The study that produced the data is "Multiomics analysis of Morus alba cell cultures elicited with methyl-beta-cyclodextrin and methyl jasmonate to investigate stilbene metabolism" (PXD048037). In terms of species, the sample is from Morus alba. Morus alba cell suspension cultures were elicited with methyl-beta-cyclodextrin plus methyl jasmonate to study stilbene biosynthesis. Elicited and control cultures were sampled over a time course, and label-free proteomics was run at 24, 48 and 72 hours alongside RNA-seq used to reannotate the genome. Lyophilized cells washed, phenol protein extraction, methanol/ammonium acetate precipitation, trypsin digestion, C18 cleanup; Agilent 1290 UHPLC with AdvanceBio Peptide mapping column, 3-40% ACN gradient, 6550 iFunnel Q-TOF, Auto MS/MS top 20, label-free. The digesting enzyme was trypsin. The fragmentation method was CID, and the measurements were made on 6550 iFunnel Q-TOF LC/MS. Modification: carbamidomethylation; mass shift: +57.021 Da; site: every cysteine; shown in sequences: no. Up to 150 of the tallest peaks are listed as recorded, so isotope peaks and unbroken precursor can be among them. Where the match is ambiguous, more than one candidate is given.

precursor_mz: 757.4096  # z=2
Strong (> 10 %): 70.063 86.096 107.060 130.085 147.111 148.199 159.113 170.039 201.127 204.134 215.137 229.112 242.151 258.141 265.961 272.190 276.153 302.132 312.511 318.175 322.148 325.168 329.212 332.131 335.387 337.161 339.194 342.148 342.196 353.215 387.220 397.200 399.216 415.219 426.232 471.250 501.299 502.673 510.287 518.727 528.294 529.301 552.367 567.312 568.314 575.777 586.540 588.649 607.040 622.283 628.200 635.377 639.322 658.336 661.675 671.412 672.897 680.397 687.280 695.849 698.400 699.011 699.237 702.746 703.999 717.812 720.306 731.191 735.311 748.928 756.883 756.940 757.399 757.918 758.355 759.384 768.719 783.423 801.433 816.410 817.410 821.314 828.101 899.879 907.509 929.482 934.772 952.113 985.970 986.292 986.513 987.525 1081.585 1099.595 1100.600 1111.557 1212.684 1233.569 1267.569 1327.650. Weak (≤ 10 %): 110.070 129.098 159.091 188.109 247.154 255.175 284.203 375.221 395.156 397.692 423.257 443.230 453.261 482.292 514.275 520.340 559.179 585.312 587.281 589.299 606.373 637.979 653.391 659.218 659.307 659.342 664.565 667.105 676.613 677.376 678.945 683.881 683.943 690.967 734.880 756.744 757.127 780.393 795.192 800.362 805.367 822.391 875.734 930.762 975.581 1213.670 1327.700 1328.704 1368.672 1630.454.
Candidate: SVDILGLGTGPEVEK (confident, 99%)
Calculated mass: 1512.8035 Da
Precursor error: +0.7 ppm
From protein: Leucine aminopeptidase 3 (L484_002874, W9RX96)
Position in protein: 236-250
Neutral mass: 1512.805 Da
Order not shown by the fragments: S1-V2, G10-E12
Identified fragments:
70.063: imm. P
86.096: imm. L/I
130.085: y1-NH3
147.111: y1
159.113: a2
258.141: y2-H2O
276.153: y2
302.132: b3
375.221: y3
387.220: a4
397.200: b4-H2O
415.219: b4
510.287: b5-H2O
528.294: b5
529.301: b5 isotope
567.312: b6-H2O
568.314: b6-H2O isotope
585.312: b6
658.336: y6
659.342: y6 isotope
680.397: b7-H2O
698.400: b7
757.399: precursor 2+
759.384: y7
816.410: y8
817.410: y8 isotope
929.482: y9
986.513: y10
987.525: y10 isotope
1081.585: y11-H2O
1099.595: y11
1100.600: y11 isotope
1212.684: y12
1327.700: y13
1328.704: y13 isotope